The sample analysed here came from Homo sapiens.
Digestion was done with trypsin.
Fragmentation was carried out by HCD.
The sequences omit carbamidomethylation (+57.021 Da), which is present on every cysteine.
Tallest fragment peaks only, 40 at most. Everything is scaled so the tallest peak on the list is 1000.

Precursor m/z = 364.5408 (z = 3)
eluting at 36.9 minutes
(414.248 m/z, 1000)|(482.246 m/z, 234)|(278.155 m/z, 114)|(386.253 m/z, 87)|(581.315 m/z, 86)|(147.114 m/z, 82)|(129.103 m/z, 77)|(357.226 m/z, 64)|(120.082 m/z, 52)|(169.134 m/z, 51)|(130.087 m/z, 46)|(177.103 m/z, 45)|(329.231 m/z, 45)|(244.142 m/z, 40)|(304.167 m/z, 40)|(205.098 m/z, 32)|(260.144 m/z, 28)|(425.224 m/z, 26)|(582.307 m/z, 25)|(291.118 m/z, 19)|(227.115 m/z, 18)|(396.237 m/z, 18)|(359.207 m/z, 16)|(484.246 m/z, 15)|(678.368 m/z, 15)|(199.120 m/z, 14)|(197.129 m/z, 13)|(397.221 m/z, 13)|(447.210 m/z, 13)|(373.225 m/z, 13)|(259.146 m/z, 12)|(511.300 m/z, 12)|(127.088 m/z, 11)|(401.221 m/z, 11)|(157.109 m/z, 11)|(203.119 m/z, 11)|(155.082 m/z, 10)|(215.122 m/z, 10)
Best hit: RSLGPVGFMK
Assignment confidence: almost certain
Chemical formula: C49H82N14O12S | Precursor mass error: +4.4 ppm | From protein: Cytochrome P450 3A5 (CYP3A5, P20815) | Protein's organism: Homo sapiens | Residues whose order the peaks leave open: R1-S2
Interpreted peaks:
(414.248 m/z, 1000) (b4)|(482.246 m/z, 234) (y4)|(278.155 m/z, 114) (y2)|(386.253 m/z, 87) (a4)|(581.315 m/z, 86) (y5)|(147.114 m/z, 82) (y1)|(129.103 m/z, 77) (y1-18)|(357.226 m/z, 64) (b3)|(120.082 m/z, 52) (imm F)|(169.134 m/z, 51) (int PV-28)|(130.087 m/z, 46) (y1-17)|(177.103 m/z, 45) (int GF-28)|(329.231 m/z, 45) (a3)|(244.142 m/z, 40) (b2)|(304.167 m/z, 40) (int VGF)|(205.098 m/z, 32) (int GF)|(260.144 m/z, 28) (y2-18)|(425.224 m/z, 26) (y3)|(582.307 m/z, 25) (?)|(291.118 m/z, 19) (?)|(227.115 m/z, 18) (b2-17)|(396.237 m/z, 18) (b4-18)|(359.207 m/z, 16) (?)|(484.246 m/z, 15) (?)|(678.368 m/z, 15) (y6)|(199.120 m/z, 14) (?)|(197.129 m/z, 13) (int PV)|(397.221 m/z, 13) (b4-17)|(447.210 m/z, 13) (?)|(373.225 m/z, 13) (?)|(259.146 m/z, 12) (?)|(511.300 m/z, 12) (b5)|(127.088 m/z, 11) (int GP-28)|(401.221 m/z, 11) (int PVGF)|(157.109 m/z, 11) (?)|(203.119 m/z, 11) (?)|(155.082 m/z, 10) (int GP)|(215.122 m/z, 10) (?)